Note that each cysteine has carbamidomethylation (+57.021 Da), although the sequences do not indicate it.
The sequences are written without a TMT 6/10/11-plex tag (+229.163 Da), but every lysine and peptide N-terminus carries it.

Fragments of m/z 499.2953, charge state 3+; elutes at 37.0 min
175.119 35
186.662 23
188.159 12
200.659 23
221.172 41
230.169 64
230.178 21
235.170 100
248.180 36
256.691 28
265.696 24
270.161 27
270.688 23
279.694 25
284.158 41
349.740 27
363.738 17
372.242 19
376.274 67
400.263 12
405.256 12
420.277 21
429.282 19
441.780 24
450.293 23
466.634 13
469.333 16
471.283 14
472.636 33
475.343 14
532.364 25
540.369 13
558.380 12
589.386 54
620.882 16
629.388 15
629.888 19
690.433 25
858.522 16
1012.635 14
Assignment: FVLCGTNVK
Certainty: 95%
Chemical formula: C62[13C]8H116N14[15N]2O17S
Monoisotopic mass: 1494.8634 Da
Matched intensity: 21%
Bonds covered: 4 of 8
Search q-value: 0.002
Protein match: Signal transducer and activator of transcription 4 (STAT4, Q14765)
Residues: 375-383
Protein's organism: Homo sapiens
Observed mass: 1494.864 Da
Stretches of unproven order: F1-L3, C4-G5, T6-N7
Marked peaks: whole tag = 230.169; y1 = 376.274; y2 = 475.343; b3 = 589.386; y4 = 690.433

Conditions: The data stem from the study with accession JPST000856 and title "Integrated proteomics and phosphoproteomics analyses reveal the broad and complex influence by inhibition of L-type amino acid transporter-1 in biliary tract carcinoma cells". The sample originates from Homo sapiens. The sample: strain: KKU-213; material: biliary tract cancer cells; extract: IMAC phosphopeptide enrichment. Enzymatic digestion was performed using trypsin. The data come from Q Exactive.